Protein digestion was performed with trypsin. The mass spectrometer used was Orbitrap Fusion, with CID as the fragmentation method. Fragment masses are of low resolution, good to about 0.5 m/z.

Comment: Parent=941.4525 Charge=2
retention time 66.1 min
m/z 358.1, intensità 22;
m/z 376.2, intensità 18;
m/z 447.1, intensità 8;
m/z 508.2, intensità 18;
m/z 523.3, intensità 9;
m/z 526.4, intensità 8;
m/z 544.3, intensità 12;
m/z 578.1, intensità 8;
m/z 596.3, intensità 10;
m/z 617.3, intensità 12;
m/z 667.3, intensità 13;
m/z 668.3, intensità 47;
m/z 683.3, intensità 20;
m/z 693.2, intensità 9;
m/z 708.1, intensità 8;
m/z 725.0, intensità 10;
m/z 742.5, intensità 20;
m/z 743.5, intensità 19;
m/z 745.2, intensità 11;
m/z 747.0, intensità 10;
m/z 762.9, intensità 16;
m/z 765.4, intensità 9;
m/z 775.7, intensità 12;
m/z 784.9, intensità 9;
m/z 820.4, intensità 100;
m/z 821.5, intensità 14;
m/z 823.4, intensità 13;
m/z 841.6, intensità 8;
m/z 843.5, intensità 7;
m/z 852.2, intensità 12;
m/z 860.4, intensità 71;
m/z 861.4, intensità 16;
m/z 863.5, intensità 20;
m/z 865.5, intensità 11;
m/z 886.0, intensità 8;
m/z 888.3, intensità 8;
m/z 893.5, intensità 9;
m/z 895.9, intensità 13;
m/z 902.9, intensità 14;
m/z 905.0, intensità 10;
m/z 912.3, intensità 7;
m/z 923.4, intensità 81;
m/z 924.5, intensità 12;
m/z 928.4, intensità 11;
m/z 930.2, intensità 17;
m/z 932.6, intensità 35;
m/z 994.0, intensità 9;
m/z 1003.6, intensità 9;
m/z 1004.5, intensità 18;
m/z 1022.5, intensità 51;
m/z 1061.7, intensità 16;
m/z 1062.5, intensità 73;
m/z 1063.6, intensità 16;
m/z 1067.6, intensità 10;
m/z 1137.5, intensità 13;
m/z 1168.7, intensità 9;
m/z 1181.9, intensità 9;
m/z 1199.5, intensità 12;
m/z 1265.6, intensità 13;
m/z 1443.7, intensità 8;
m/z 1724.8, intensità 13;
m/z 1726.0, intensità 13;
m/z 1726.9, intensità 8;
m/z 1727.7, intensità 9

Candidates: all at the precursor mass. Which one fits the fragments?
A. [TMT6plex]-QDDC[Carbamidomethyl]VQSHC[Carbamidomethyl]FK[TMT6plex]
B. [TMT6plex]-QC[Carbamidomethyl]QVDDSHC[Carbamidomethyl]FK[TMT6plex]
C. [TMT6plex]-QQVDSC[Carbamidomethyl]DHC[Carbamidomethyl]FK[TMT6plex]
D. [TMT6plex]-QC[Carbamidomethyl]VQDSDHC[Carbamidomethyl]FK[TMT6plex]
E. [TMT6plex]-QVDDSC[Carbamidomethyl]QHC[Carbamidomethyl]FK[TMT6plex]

[TMT6plex]-QC[Carbamidomethyl]VQDSDHC[Carbamidomethyl]FK[TMT6plex], listed as D.

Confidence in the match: high, 99%
Peak assignments: 376.2 [y1], 523.3 [y2], 617.3 [b3], 683.3 [y3], 762.9 [y10++], 820.4 [y4], 821.5 [y4 iso1], 843.5 [b5-NH3], 860.4 [b5], 861.4 [b5 iso1], 932.6 [prec-H2O++], 1004.5 [y6-H2O], 1022.5 [y6], 1062.5 [b7], 1063.6 [b7 iso1], 1137.5 [y7], 1199.5 [b8], 1265.6 [y8]